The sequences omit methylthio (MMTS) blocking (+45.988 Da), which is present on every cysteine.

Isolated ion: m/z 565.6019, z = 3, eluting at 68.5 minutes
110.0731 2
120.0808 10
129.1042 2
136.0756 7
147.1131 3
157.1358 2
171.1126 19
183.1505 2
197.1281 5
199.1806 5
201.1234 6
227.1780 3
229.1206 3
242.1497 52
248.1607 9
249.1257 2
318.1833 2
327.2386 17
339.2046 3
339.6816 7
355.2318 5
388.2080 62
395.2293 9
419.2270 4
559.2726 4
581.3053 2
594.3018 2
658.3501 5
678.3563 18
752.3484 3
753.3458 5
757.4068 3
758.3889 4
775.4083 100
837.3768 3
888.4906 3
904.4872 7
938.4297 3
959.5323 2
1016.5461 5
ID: HQIQSYTCEIDALK (fairly high, 90%)
PTMs: only the fixed ones; Calculated mass: 1693.7804 Da; Bond coverage: 4 of 13; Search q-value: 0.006; Source protein: Desmin (Des, P48675); Order not shown by the fragments: H1-S5, C8-L13
Assigned peaks: immonium Y 136.0756, y1 147.1131, y7 837.3768, y8 938.4297, b5 594.3018, immonium H 110.0731

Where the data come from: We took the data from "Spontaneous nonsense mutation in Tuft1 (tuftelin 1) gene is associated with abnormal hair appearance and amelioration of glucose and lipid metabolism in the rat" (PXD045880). The sample material stems from Rattus norvegicus. Conditions of this sample: strain: BXH6 recombinant inbred; material: liver; genotype: Tuft1 nonsense mutant. Cleavage enzyme: trypsin. How were the spectra acquired? On Orbitrap Exploris 480, using HCD.